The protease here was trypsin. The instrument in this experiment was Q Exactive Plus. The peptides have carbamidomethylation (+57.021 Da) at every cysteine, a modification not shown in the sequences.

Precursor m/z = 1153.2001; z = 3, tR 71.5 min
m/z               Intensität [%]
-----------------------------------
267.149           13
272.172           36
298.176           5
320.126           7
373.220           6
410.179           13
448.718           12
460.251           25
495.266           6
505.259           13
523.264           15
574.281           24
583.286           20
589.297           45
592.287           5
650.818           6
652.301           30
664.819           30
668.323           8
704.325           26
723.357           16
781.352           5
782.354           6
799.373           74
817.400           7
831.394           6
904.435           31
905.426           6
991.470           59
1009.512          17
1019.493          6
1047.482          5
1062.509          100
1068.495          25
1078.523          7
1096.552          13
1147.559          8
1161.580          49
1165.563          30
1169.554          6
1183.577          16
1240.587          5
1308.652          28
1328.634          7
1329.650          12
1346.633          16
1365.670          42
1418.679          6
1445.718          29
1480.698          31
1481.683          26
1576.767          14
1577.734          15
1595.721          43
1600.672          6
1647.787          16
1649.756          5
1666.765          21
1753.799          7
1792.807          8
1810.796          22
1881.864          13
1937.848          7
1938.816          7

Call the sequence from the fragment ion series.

With m/z 1153.2001 and charge 3+, the precursor has a neutral mass of 3456.578 Da.

y ladder from the C-terminus, baseline water + proton = 19.018:
y2 272.172: +253.154 = a gap consistent with P + R
y3 373.220: +101.048 = T
y4 460.251: +87.031 = S
y5 589.297: +129.046 = E
y6 704.325: +115.028 = D
y7 817.400: +113.075 = L/I
y8 904.435: +87.035 = S
y9 991.470: +87.035 = S
y10 1062.509: +71.039 = A
y11 1161.580: +99.071 = V
y12 1308.652: +147.072 = F
y13 1365.670: +57.018 = G
y14 1480.698: +115.028 = maybe D
y15 1595.721: +115.023 = D
y16 1666.765: +71.044 = A
y17 1753.799: +87.034 = S
y ion 1881.864: +128.065 = a gap consistent with Q, or A + G
From the final y ion to the full peptide (MH+): 1575.72 = unidentified residues

b-ion series, N-terminus onward, starting at 1.007 (a proton):
b ion 410.179: +409.172 = unidentified residues
b ion 523.264: +113.085 = L/I
b ion 652.301: +129.037 = E
b ion 799.373: +147.072 = F
b ion 1009.512: +210.139 = a gap consistent with L/I + P
b ion 1096.552: +87.040 = S
b ion 1183.577: +87.025 = S
b ion 1346.633: +163.056 = Y
b ion 1445.718: +99.085 = V
b ion 1576.767: +131.049 = M
b ion 1647.787: +71.020 = A

Given the precursor mass, the b ion at 1647.787 and the y ion at 1753.799 break bonds that are 57.01 apart: G

The steps fix [gap 409.172]LEF[gap 210.139]SSYVMAGSAD[gap 115.028]GFVASSLDEST[gap 253.154], where a mass stands for residues that they leave open. L stands for leucine or isoleucine, which have the same mass.

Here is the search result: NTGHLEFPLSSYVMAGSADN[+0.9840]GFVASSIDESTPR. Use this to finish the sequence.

NTGH weighs 409.171, for the gap of 409.172.
PL weighs 210.137, for the gap of 210.139.
N[+0.9840] weighs 115.027, for the gap of 115.028.
PR weighs 253.154, for the gap of 253.154.
The whole peptide comes to 3456.578 Da, against 3456.578 measured.

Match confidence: 0.99
Assignments: y2 (272.172), internal PLS (298.176), internal N[+0.9840]GF (320.126), y3 (373.220), b4 (410.179), b8(2+) (448.718), y4 (460.251), a5 (495.266), b9(2+) (505.259), b5 (523.264), b11-18(2+) (583.286), y5 (589.297), b11(2+) (592.287), b6 (652.301), b12-18(2+) (664.819), y6 (704.325), b13(2+) (723.357), b7-18 (781.352), b7-17 (782.354), b7 (799.373), y7 (817.400), y8 (904.435), y9 (991.470), b9 (1009.512), y21-18(2+) (1047.482), y10 (1062.509), b10-18 (1078.523), b10 (1096.552), y11 (1161.580), b11-18 (1165.563), b11 (1183.577), y12 (1308.652), b12-18 (1328.634), b12 (1346.633), y13 (1365.670), b13 (1445.718), y14 (1480.698), b14 (1576.767), y15-18 (1577.734), y15 (1595.721), b15 (1647.787), y16-17 (1649.756), y16 (1666.765), y17 (1753.799), y18-18 (1792.807), y18 (1810.796), y19 (1881.864)